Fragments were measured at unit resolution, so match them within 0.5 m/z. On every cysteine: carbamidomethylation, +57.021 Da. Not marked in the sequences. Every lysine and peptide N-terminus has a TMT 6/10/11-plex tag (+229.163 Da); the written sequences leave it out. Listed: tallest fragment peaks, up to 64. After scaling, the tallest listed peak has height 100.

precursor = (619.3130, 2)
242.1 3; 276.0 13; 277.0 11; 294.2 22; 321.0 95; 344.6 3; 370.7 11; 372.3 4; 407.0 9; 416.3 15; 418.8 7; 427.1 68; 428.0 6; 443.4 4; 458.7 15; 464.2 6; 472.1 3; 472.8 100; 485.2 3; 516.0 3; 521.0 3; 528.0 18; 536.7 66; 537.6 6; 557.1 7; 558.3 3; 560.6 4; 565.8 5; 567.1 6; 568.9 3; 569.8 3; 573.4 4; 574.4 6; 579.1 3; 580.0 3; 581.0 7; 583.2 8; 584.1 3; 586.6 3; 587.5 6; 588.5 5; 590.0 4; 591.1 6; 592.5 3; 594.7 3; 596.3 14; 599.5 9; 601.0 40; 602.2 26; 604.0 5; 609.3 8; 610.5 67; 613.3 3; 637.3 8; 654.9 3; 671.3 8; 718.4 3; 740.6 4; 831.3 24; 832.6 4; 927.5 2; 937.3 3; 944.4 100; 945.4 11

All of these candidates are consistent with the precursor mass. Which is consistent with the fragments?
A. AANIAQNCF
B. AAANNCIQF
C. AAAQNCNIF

The answer is B. The b and y ions that match come to 3 for A, 10 for B and 3 for C.

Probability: 99%
Peak assignments: b7 (944.4), precursor-H2O(2+) (610.5), b6 (831.3), y2 (294.2), y2-H2O (276.0), b7 isotope (945.4), y3 (407.0), b5 (671.3), b2 (372.3), y8 (937.3)